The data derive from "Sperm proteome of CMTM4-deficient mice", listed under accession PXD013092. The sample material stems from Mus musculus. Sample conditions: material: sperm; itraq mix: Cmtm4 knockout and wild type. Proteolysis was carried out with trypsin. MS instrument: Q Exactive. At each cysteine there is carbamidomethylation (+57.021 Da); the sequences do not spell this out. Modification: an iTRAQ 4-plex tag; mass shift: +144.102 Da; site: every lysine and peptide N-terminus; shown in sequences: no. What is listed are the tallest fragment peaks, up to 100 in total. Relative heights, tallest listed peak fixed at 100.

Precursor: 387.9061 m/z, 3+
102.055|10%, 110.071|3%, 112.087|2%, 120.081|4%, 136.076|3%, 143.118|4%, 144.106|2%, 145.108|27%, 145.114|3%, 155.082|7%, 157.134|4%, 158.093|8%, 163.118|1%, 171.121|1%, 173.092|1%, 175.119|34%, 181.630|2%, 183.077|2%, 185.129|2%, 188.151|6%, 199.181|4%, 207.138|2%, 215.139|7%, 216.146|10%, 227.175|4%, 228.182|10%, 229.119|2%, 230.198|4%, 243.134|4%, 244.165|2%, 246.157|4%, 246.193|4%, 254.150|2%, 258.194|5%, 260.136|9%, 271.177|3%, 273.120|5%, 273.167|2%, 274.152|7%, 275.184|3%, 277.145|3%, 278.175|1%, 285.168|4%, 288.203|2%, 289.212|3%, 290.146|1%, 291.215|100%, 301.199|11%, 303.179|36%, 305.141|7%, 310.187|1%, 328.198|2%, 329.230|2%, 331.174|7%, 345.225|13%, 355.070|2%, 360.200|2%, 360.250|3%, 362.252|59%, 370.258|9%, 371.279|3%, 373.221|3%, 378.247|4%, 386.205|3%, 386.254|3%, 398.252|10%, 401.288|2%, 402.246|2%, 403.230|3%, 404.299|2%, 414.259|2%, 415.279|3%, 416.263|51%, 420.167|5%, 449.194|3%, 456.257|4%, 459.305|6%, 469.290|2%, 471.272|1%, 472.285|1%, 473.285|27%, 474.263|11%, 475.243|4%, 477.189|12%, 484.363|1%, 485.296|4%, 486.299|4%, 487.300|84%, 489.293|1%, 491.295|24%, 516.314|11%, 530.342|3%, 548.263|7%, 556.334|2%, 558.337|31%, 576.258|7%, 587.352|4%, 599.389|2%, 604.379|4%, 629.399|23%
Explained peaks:
102.055 imm E
145.108 whole tag
157.134 int. IA-CO
181.630 y2 2+
185.129 int. IA
188.151 a1
215.139 int. LE-CO
216.146 b1
243.134 int. LE
275.184 a2
285.168 b2-H2O
291.215 y1
303.179 b2
345.225 y2-NH3
362.252 y2
398.252 b3-H2O
416.263 b3
459.305 a4
469.290 b4-H2O
473.285 y3-H2O
487.300 b4
491.295 y3
530.342 a5
558.337 b5
587.352 y4-NH3
604.379 y4
Leading candidate: ASIAALEAK
ID confidence: secure
Modified residues: only the fixed ones; Precursor error: -3.8 ppm; Cleavages seen: 8 of 8; Organism: Mus musculus; Neutral mass: 1160.696 Da